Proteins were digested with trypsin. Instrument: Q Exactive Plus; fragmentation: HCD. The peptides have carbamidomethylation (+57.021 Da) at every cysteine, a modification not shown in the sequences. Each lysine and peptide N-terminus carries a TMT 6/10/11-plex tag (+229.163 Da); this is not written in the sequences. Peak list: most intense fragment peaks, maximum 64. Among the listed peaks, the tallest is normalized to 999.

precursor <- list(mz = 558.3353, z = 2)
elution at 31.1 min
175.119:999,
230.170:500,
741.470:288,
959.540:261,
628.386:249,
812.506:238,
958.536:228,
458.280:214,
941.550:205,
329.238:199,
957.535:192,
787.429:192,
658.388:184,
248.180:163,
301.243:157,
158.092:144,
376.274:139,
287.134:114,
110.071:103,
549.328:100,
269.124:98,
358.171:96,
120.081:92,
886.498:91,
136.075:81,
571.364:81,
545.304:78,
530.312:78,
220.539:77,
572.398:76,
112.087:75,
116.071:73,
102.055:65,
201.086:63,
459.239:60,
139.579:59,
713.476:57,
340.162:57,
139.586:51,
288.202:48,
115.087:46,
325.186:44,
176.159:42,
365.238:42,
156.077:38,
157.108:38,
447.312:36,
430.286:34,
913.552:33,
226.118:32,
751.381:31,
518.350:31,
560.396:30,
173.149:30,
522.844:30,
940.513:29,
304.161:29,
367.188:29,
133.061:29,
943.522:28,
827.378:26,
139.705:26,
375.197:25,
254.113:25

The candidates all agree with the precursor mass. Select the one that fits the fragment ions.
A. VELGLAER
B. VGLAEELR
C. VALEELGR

Pick A, VELGLAER. Per candidate, the matched b and y ions number 13 for A, 5 for B and 4 for C.

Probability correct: 0.99
What each peak is:
| m/z | ion |
|---|---|
| 102.055 | imm E |
| 112.087 | imm R-NH3 |
| 157.108 | y1-H2O |
| 158.092 | y1-NH3 |
| 175.119 | y1 |
| 201.086 | internal-AE |
| 230.170 | intact tag |
| 287.134 | y2-NH3 |
| 301.243 | a1 |
| 304.161 | y2 |
| 329.238 | b1 |
| 358.171 | y3-NH3 |
| 375.197 | y3 |
| 430.286 | a2 |
| 458.280 | b2 |
| 545.304 | y5 |
| 549.328 | prec-H2O++ |
| 571.364 | b3 |
| 628.386 | b4 |
| 658.388 | y6 |
| 713.476 | a5 |
| 741.470 | b5 |
| 787.429 | y7 |
| 812.506 | b6 |
| 913.552 | a7 |
| 941.550 | b7 |